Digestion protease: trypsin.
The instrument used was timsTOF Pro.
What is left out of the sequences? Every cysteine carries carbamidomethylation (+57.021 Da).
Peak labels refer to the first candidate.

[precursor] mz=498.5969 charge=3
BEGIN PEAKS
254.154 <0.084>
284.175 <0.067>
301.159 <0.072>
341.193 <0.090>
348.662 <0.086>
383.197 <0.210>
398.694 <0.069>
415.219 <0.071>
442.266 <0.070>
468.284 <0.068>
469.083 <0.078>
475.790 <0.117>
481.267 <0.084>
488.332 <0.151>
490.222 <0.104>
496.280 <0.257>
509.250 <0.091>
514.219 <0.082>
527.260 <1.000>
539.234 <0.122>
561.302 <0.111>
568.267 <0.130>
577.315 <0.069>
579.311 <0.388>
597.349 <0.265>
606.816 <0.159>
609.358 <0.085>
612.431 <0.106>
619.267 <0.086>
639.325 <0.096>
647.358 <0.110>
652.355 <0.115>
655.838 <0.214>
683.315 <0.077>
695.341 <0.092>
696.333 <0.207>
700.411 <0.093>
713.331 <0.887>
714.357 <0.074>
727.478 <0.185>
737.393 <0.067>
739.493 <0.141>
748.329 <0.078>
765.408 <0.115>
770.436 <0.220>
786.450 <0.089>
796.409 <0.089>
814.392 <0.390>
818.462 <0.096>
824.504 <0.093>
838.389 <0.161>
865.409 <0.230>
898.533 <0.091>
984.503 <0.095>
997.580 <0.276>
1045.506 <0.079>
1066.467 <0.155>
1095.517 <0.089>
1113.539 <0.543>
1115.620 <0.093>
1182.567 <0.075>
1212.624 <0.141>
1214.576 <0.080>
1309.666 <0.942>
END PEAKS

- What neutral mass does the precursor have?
  1492.769 Da, the result of (m/z minus 1.00728) times 3.

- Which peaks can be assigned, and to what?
  y(2): 284.175
y(3): 341.193
y(5): 527.260
y(6): 713.331
y(7): 814.392
y(9): 984.503
y(10): 1113.539
y(11): 1212.624
y(11) 2+: 606.816
y(12): 1309.666
y(5)-H2O: 509.250
y(6)-H2O: 695.341
y(6)-NH3 2+: 348.662
y(7)-H2O 2+: 398.694
y(10)-H2O: 1095.517
internal PVEG: 383.197
internal PVEGL: 496.280

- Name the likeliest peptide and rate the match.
  ALPVEGLTWGEGHK
Confidence: very strong, 99%

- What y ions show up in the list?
  y2, y3, y5, y6, y7, y9, y10, y11 and y12.